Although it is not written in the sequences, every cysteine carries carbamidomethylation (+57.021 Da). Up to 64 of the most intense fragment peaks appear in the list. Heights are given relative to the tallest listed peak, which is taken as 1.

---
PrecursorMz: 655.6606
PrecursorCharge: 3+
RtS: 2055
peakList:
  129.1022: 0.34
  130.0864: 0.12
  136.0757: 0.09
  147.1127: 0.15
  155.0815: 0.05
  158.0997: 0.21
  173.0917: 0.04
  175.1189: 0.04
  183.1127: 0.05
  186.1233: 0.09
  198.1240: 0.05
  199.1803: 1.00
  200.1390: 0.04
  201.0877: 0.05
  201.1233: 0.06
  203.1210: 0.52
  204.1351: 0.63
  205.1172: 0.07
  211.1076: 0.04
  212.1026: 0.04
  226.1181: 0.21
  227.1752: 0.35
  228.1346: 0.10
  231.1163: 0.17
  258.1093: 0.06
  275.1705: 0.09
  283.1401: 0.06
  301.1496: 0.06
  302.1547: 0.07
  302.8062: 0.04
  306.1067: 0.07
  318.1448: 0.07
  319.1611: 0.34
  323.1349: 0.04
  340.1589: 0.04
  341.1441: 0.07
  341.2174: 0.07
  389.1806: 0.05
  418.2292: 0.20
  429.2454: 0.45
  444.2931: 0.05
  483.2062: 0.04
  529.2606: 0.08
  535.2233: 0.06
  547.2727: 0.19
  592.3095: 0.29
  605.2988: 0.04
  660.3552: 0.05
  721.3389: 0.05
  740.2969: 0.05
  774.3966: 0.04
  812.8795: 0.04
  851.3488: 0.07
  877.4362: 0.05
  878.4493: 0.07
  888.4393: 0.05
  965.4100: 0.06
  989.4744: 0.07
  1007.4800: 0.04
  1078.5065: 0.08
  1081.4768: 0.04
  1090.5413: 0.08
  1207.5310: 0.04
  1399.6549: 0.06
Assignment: IINPQN(deam)GHTTNNIEVDGK
P(correct): 0.95
Close rivals: nothing close
Mass error: +0.0 ppm
Intensity explained: 58%
Backbone bonds with an ion: 12 of 17
Fragment annotation: 129.1022 -> y1-18; 130.0864 -> y1-17; 147.1127 -> y1; 186.1233 -> y2-18; 198.1240 -> int PQ-28; 199.1803 -> a2; 200.1390 -> int IN-28; 204.1351 -> y2; 212.1026 -> int NP; 226.1181 -> int PQ; 227.1752 -> b2; 228.1346 -> int IN; 301.1496 -> y3-18; 319.1611 -> y3; 340.1589 -> int NPQ; 341.1441 -> int PQN(deam); 341.2174 -> b3; 418.2292 -> y4; 529.2606 -> y5-18; 535.2233 -> int PQN(deam)GH; 547.2727 -> y5; 605.2988 -> y11-18(2+); 660.3552 -> y6; 774.3966 -> y7; 812.8795 -> y15(2+); 888.4393 -> y8; 1090.5413 -> y10; 1399.6549 -> y13

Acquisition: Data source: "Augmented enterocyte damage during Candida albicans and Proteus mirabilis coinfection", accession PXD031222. Species in the dataset: Candida albicans and Proteus mirabilis HI4320. Protease for the digest: trypsin. Instrument used: Q Exactive HF.